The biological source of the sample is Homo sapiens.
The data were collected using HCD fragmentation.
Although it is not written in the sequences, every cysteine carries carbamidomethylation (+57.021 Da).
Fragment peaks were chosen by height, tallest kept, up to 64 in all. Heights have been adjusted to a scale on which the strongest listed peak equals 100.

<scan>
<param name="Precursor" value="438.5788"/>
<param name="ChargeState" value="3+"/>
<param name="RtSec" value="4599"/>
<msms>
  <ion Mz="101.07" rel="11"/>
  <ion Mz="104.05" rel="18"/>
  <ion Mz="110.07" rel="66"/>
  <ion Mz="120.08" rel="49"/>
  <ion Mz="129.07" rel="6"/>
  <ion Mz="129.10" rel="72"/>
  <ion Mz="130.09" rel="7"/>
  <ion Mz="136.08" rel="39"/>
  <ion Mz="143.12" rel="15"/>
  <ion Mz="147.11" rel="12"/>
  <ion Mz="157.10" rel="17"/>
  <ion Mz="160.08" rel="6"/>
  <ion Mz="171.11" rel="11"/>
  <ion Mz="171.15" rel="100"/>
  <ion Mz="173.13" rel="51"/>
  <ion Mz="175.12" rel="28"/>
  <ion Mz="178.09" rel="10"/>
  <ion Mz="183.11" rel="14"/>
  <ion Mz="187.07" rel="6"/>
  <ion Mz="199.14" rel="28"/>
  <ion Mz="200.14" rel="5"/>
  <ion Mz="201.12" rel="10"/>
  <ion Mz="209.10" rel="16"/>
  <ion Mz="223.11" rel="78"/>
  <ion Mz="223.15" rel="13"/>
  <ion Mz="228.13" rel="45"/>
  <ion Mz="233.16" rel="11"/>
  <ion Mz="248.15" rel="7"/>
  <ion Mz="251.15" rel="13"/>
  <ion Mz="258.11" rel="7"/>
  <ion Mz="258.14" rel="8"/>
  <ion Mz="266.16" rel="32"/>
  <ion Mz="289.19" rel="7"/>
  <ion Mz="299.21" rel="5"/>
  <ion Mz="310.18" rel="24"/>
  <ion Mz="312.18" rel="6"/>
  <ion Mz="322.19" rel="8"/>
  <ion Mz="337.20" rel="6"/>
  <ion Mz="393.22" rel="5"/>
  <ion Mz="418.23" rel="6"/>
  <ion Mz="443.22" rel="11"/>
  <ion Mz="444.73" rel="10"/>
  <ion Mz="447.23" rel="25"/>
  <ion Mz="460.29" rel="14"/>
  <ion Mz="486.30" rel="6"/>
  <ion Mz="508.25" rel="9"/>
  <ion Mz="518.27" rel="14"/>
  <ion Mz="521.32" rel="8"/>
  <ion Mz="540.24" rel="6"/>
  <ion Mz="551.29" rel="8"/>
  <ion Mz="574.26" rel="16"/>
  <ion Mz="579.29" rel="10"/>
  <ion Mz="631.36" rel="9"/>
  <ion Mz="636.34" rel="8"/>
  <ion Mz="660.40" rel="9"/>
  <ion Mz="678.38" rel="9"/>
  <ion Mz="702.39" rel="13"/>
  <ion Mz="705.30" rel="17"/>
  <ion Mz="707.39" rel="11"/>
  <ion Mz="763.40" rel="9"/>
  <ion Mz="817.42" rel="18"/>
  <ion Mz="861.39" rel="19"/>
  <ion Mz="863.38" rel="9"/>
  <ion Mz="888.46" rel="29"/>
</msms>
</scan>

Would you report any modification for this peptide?
Reportable modification: yes; deamidation on N7.

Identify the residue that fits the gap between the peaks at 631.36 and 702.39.
A residue mass of 71.04, that of alanine (A), matches the observed gap of 71.03.

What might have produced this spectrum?
VVAGVAN[Deamidated]ALAHKY
Estimated confidence: near certain
Runners-up: none in contention

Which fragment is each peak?
110.07	imm(H)
136.08	imm(Y)
171.15	a2+
199.14	b2+
228.13	VAG internal
258.11	AN[Deamidated]A internal
310.18	y2+
322.19	LAH internal
337.20	AHK internal
393.22	ALAH internal
444.73	y8++
447.23	y3+
518.27	y4+
631.36	y5+
702.39	y6+
817.42	y7+
888.46	y8+
Probably mixed in: HISDSVFLEAAK/3 at m/z 439.57, with y1+ 147.11, b2+ 251.15, y3+ 289.19, y4+ 418.23, b5+ 540.24, y6+ 678.38